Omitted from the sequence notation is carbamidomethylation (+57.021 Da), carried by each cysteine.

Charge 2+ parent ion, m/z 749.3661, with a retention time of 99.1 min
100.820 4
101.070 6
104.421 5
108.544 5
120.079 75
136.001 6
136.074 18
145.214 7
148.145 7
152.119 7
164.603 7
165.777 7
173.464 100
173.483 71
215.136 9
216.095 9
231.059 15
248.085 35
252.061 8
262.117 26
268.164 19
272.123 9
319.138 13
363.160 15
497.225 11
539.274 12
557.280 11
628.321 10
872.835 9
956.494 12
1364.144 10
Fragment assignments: y2 (248.085), b2 (215.136), b7 (628.321), b10 (956.494), y2-NH3 (231.059), b3-H2O (268.164), b6-H2O (539.274), int. AAE (272.123), immonium F (120.079)
Possible peptides: {"LTAAAEAITNFFND": "probable, 90%"}
Modified residues: none; Chemical formula: C67H100N16O23; Monoisotopic mass: 1496.7147 Da; Intensity explained: 35%; Bonds covered: 4 of 13

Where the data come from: The sample analysed here came from Labeo rohita. Sample conditions: material: intestine tissue; treatment: vehicle (PBS injection); time: 48 hours post infection. enzyme=trypsin. Note that the data were acquired on Orbitrap Fusion with HCD fragmentation.